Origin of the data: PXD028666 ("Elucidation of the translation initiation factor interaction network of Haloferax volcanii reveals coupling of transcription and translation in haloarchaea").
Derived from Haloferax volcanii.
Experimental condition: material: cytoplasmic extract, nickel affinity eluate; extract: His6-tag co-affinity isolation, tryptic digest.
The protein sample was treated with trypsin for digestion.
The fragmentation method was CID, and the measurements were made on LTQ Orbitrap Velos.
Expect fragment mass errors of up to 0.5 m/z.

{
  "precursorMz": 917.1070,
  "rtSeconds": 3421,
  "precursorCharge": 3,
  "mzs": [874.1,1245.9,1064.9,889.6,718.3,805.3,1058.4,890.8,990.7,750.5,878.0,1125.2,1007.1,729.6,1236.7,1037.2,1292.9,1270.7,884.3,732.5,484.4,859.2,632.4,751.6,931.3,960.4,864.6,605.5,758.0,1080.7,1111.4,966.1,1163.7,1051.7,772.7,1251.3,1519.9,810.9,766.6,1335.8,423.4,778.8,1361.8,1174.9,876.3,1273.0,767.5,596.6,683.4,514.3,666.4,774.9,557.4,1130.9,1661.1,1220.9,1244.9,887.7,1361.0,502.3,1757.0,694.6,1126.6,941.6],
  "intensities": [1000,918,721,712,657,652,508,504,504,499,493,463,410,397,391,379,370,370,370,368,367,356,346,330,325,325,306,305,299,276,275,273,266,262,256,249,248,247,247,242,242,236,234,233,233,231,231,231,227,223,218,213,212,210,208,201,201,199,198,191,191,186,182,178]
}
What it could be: {"PISADRFETIDDGNENPKPGTNAYK": 0.99}
Elemental formula: C118H181N33O43
Monoisotopic mass: 2748.2991 Da
Error: +0.0 ppm
Taxon: Haloferax volcanii
Matched peaks:
484.4  b5
596.6  y5
750.5  y7
766.6  b14++
1130.9  b10
1220.9  b23++
1245.9  b11
1361.0  b12
1661.1  b15